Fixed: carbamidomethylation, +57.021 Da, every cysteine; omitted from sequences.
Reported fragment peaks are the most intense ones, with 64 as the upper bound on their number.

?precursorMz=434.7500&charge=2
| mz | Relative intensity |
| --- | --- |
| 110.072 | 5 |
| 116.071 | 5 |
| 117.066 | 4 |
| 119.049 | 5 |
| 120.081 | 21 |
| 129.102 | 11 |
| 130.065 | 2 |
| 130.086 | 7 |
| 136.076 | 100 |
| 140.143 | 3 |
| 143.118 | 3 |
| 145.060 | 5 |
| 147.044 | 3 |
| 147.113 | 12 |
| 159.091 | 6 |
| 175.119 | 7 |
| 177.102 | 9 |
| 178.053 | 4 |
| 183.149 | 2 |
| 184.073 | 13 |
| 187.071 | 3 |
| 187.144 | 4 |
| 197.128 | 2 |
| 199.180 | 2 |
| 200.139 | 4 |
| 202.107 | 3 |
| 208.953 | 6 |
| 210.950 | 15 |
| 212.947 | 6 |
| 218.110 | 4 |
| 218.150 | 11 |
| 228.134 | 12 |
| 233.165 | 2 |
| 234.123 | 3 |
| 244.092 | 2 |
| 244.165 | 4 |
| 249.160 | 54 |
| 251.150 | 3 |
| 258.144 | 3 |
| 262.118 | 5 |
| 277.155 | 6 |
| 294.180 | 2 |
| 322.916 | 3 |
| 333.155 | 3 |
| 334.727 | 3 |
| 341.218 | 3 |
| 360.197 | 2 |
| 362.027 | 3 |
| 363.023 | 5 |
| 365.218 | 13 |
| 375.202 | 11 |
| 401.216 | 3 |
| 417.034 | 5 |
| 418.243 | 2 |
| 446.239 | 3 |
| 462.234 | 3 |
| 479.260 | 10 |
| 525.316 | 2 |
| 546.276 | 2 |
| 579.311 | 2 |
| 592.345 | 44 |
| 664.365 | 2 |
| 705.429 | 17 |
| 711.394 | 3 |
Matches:
1. YLLNFAK [99%]
PTMs: none; Calculated monoisotopic mass: 867.4854 Da; Mass error: +0.0 ppm; Backbone bonds with an ion: 6 of 6; From protein: DNA sliding clamp PCNA (A0A0F7SJ74); Protein positions: 328-334; Precursor neutral mass: 867.485 Da; Order taken from the database: none
Identified fragments: 120.081 [imm F] | 129.102 [y_1-H2O] | 130.086 [y_1-NH3] | 136.076 [imm Y] | 147.113 [y_1] | 200.139 [y_2-H2O] | 218.150 [y_2] | 228.134 [int LN] | 234.123 [int NF-CO] | 249.160 [a_2] | 262.118 [int NF] | 277.155 [b_2] | 333.155 [int NFA] | 341.218 [int LLN] | 365.218 [y_3] | 375.202 [int LNF] | 446.239 [int LNFA] | 462.234 [y_4-NH3] | 479.260 [y_4] | 592.345 [y_5] | 705.429 [y_6]

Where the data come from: Sample species: Phaffia rhodozyma. Conditions of this sample: strain: CBS 6938; genotype: wild type; material: cells; time: 12 h culture; extract: K-ε-GG ubiquitin remnant peptide enrichment. Peptides were produced with trypsin as the protease. For these measurements the instrument was Q Exactive HF-X and fragmentation was done by HCD.